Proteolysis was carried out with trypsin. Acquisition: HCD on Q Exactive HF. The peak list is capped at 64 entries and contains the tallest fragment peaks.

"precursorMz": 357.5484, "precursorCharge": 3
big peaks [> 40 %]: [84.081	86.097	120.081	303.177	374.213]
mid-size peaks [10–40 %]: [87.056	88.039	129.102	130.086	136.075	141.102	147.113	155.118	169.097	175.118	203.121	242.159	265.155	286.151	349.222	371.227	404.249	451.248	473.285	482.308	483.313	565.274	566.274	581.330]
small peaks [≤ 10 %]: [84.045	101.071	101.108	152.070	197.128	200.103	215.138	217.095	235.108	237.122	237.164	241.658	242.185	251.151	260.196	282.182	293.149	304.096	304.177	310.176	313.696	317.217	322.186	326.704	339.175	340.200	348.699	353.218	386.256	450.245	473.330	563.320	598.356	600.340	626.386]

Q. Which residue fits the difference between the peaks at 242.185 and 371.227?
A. Taking the difference yields 129.042, in agreement with glutamate (E), residue mass 129.043.

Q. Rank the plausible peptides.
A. KLELNVAQR (99%)

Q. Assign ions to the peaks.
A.
- y1, 175.118
- y2, 303.177
- y3, 374.213
- y4, 473.285
- b2, 242.185
- b3, 371.227
- b5, 598.356
- y2-NH3, 286.151
- b3-H2O, 353.218
- b5-NH3, 581.330
- a1, 101.108
- Imm-E-H2O, 84.045
- Imm-K-NH3, 84.081
- Imm-L/I, 86.097
- Imm-N, 87.056
- Imm-Q, 101.071

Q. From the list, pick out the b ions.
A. b2, b3 and b5.

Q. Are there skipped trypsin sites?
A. 1: after K1.

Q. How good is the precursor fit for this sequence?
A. The error is -1.0 ppm relative to the theoretical m/z of 357.5487.